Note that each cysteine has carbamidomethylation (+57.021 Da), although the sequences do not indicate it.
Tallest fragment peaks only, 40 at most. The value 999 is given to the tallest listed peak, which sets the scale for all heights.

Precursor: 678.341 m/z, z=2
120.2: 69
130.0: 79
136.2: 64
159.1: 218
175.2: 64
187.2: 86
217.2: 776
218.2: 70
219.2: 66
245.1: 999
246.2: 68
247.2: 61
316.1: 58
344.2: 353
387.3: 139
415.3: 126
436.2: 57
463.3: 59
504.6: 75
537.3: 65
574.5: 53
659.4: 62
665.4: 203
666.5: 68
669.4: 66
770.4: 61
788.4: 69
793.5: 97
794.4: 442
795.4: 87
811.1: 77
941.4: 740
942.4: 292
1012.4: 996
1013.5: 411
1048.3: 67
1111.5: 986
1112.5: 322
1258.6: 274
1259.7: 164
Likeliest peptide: PFVAFEQTNFR
Estimated confidence: 99%
PTMs: none
Formula: C64H90N16O17
Matched intensity: 85%
Bond coverage: 9 of 10
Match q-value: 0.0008
Neutral mass: 1354.667 Da
Termini: one end was not made by the enzyme
Order not fixed by the main ion series: N9-F10
Fragment annotation:
- y1, 175.2
- y3, 436.2
- y4, 537.3
- y5, 665.4
- y6, 794.4
- y7, 941.4
- y8, 1012.4
- y9, 1111.5
- y10, 1258.6
- b2, 245.1
- b3, 344.2
- b4, 415.3
- a2, 217.2
- a3, 316.1
- a4, 387.3
- prec-H2O²⁺, 669.4
- F immonium, 120.2
- y5 M+1, 666.5
- y6 M+1, 795.4
- y7 M+1, 942.4
- y8 M+1, 1013.5
- y9 M+1, 1112.5
- y10 M+1, 1259.7

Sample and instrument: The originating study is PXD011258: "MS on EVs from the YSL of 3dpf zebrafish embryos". organism=Danio rerio. Conditions of this sample: material: extracellular vesicles. The peptides result from digestion with trypsin. Mass spectrometer LTQ Orbitrap, fragmentation HCD. Fragment tolerance: 0.5 m/z.